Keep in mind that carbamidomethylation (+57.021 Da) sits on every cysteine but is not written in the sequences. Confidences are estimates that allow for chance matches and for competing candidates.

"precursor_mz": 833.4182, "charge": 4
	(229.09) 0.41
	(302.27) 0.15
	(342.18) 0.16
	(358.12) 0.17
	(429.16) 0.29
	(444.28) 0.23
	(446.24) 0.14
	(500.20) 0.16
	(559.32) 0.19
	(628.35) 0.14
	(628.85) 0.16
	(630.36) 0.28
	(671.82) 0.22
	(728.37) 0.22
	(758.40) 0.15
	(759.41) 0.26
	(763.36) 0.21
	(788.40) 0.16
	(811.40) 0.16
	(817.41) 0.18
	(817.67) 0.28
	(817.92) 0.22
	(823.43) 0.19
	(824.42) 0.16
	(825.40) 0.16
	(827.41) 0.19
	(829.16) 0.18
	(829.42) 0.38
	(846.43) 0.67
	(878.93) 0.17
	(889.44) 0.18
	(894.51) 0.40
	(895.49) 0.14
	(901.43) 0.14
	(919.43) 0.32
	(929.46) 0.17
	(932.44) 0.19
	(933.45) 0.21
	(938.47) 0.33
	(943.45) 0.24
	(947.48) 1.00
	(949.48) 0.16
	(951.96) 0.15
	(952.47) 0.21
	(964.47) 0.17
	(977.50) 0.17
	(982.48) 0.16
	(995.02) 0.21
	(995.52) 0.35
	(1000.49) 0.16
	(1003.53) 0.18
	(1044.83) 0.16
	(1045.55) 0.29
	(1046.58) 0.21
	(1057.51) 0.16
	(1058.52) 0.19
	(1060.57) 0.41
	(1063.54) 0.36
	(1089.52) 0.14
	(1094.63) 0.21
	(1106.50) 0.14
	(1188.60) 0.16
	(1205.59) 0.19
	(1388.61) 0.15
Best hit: KASVDDFPM[Oxidation]VVHLVSDEKEQLTSEALEAAR - confident
Molecular formula: C143H232N38O51S | Calculated mass: 3329.6449 Da | Mass error: -0.4 ppm | Bond coverage: 17 of 29 | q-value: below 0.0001 | Protein match: Uncharacterized protein (Esi_0148_0063, D8LFF2) | Protein positions: 40-69 | Protein's organism: Ectocarpus siliculosus | Precursor neutral mass: 3329.644 Da | Residues the ladder does not order: K1-V4, D5-F7, M9-V10, V14-D16, K18-E19, E27-R30
Fragment assignments: 446.24: y4; 559.32: y5; 630.36: y6; 671.82: b12^2; 728.37: b13^2; 759.41: y7; 763.36: b7; 817.41: prec-64^4; 817.67: prec-64^4+i; 817.92: prec-64^4+2i; 824.42: y22^3; 829.16: prec-17^4; 829.42: y8-17; 846.43: y8; 878.93: b16^2; 929.46: y9-18; 938.47: y17^2; 943.45: b17^2; 947.48: y9; 982.48: y26^3; 995.02: y18^2; 995.52: y18^2+i; 1060.57: y10; 1063.54: y19^2; 1106.50: b10; 1188.60: y11; 1205.59: b11

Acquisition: The biological material was derived from Ectocarpus siliculosus. Conditions of this sample: strain: Ec32; material: histones from isolated nuclei; extract: acid-extracted histones, SDS-PAGE gel band, protease digest. The digest was prepared with trypsin. Instrument: Q Exactive HF-X, HCD.